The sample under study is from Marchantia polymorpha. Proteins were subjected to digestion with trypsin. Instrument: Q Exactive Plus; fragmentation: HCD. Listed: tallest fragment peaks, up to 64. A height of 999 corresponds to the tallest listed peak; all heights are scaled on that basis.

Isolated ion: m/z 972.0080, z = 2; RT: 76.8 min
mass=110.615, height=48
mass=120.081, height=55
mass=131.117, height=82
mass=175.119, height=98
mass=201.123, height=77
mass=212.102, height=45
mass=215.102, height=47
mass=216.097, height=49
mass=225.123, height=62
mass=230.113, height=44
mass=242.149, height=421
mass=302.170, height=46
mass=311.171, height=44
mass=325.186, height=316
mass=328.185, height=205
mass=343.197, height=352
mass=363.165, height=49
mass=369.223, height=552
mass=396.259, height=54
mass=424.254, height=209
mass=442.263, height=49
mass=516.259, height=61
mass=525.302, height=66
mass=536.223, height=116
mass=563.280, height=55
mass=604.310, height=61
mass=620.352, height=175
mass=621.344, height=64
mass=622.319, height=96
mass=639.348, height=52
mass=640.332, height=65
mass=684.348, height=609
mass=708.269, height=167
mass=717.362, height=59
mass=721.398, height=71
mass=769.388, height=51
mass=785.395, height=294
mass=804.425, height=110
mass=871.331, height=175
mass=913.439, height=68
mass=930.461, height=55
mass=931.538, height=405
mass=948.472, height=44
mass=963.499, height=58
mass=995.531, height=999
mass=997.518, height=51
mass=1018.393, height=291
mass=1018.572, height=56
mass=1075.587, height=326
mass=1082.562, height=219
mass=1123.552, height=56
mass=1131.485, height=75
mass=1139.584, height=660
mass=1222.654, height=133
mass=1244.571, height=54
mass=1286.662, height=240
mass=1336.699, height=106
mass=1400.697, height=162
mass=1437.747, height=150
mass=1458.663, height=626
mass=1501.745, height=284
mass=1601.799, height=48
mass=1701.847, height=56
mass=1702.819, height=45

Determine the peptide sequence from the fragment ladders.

The precursor appears at m/z 972.0080 with charge 2+; its neutral mass is 1942.001 Da.

y series, C-terminal residue first, counted from water plus a proton (19.018):
y1 175.119: +156.101 = R
y3 369.223: +194.104 = a mass that would fit P + P
y4 516.259: +147.036 = M(+15.99)
y6 684.348: +168.089 = a gap that may be A + P (this step gives no order)
y7 785.395: +101.047 = T
y9 995.531: +210.136 = a gap that may be L/I + P (this step gives no order)
y10 1082.562: +87.031 = S
y11 1139.584: +57.022 = G
y12 1286.662: +147.078 = F
y13 1400.697: +114.035 = N
y14 1501.745: +101.048 = T
y16 1701.847: +200.102 = a gap that may be L/I + S, or T + V (this step gives no order)
Taking the last y ion from MH+ leaves 241.16 = a gap that may be K + L/I, or L/I + Q (this step gives no order)

b ions, from the N-terminus, starting at a proton (1.007):
b2 242.149: +241.142 = a gap that may be L/I + Q (this step gives no order)
b3 343.197: +101.048 = T
b4 442.263: +99.066 = V
b ion 804.425: +362.162 = a stretch of undetermined residues
b ion 948.472: +144.047 = a gap that may be G + S (this step gives no order)

Putting the steps together: {241.142}TVTNFGS{210.136}T{168.089}M[+15.9949]{194.104}R. This is not a full sequence.

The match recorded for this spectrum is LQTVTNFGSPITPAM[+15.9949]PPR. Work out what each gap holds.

- LQ: calculated 241.143, observed 241.142
- PI: calculated 210.137, observed 210.136
- PA: calculated 168.090, observed 168.089
- PP: calculated 194.106, observed 194.104
Peptide mass: 1941.998 Da (calculated).

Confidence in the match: almost certain, 99%
Assigned peaks: 995.531 -> y9, 1139.584 -> y11, 684.348 -> y6, 369.223 -> y3, 242.149 -> b2, 931.538 -> y9-CH4SO, 343.197 -> b3, 1075.587 -> y11-CH4SO, 325.186 -> b3-H2O, 785.395 -> y7, 1501.745 -> y14, 1286.662 -> y12, 1082.562 -> y10, 424.254 -> b4-H2O, 620.352 -> y6-CH4SO, 1400.697 -> y13, 1437.747 -> y14-CH4SO, 1222.654 -> y12-CH4SO, 804.425 -> b7, 1336.699 -> y13-CH4SO, 175.119 -> y1, 201.123 -> int. TV, 721.398 -> y7-CH4SO, 525.302 -> b5-H2O, 640.332 -> b6-NH3, 225.123 -> b2-NH3, 516.259 -> y4, 963.499 -> precursor-NH3(2+), 1018.572 -> y10-CH4SO, 1701.847 -> y16, 930.461 -> b9-H2O, 120.081 -> Imm-F, 639.348 -> b6-H2O, 442.263 -> b4, 216.097 -> int. TN, 363.165 -> int. TNF, 302.170 -> int. TVT, 212.102 -> int. QT-H2O, 230.113 -> int. QT, 948.472 -> b9